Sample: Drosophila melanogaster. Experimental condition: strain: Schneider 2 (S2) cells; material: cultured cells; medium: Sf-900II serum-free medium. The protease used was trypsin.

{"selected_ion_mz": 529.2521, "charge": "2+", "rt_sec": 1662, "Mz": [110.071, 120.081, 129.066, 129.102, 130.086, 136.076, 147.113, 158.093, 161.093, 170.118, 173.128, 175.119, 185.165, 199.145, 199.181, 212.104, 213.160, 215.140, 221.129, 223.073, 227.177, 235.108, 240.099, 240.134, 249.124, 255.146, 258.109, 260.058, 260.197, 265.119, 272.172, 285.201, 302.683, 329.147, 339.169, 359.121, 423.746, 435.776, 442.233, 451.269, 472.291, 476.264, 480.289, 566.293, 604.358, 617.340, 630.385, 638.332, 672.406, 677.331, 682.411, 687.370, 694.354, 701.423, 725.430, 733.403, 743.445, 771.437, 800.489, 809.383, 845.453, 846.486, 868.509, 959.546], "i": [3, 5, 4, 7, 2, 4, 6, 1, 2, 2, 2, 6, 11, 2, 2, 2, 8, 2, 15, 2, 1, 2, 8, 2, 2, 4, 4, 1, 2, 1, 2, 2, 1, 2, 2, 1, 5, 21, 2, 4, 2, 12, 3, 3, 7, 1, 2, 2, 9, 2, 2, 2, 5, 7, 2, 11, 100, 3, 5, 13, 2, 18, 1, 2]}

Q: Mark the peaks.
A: y1 +R at 175.119, y3 +LY at 451.269, y4 +D at 566.293, y5 +Q at 694.354, y6 +D at 809.383, b2 +TF at 249.124, y1-NH3 at 158.093, y5-NH3 at 677.331, y5-NH3^2 at 339.169, a2 at 221.129, F immonium at 120.081, Y immonium at 136.076

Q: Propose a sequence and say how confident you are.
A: TFDQDLYR
Match probability: 99%
Alternative assignments: n/a

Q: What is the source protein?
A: DNA replication licensing factor MCM4 (dpa, Q26454), residues 220 to 227.